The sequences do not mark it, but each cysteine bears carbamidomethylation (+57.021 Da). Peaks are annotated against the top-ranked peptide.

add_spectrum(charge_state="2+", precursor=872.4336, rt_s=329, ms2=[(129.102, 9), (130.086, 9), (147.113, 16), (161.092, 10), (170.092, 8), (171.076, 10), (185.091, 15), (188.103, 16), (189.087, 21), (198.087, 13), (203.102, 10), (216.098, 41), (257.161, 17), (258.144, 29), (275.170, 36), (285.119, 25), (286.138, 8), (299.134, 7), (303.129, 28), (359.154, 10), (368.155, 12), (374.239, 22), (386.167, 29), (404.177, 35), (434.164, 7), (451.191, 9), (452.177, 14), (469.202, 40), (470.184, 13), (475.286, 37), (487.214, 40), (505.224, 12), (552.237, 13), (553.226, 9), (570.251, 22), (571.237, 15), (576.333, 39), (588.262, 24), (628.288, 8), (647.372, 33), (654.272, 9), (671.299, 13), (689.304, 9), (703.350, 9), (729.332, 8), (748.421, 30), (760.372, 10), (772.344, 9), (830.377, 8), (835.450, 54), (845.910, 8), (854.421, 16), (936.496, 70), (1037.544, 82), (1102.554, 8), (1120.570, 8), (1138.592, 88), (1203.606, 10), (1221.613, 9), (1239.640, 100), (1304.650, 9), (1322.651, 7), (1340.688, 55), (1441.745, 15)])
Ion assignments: 147.113: y1 +K | 275.170: y2 +Q | 374.239: y3 +V | 475.286: y4 +T | 576.333: y5 +T | 647.372: y6 +A | 748.421: y7 +T | 835.450: y8 +S | 936.496: y9 +T | 1037.544: y10 +T | 1138.592: y11 +T | 1239.640: y12 +T | 1340.688: y13 +T | 1441.745: y14 +T | 189.087: b2 +TS | 303.129: b3 +N | 404.177: b4 +T | 505.224: b5 +T | 129.102: y1-H2O | 130.086: y1-NH3 | 257.161: y2-H2O | 258.144: y2-NH3 | 171.076: b2-H2O | 285.119: b3-H2O | 386.167: b4-H2O | 487.214: b5-H2O | 588.262: b6-H2O | 689.304: b7-H2O | 161.092: a2 | 185.091: internal-TT-H2O | 188.103: internal-NT-CO | 198.087: internal-NT-H2O | 203.102: internal-TT | 216.098: internal-NT
Call: TSNTTTTTTSTATTVQK - 99%
Chemical formula: C69H122N20O32
Monoisotopic mass: 1742.8534 Da
Precursor error: -0.4 ppm
Source protein: Uncharacterized protein (emg1, Q7KWM6)
Position in protein: 259-275
Residues the ladder does not order: T1-S2

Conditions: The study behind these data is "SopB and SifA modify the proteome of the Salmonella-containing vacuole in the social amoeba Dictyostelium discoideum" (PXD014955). The study covers Dictyostelium discoideum and Salmonella enterica subsp. enterica serovar Typhimurium str. 14028S. The sample: fraction: gel slice 7. Peptides were generated by digestion with trypsin. For these measurements the instrument was Q Exactive and fragmentation was done by HCD.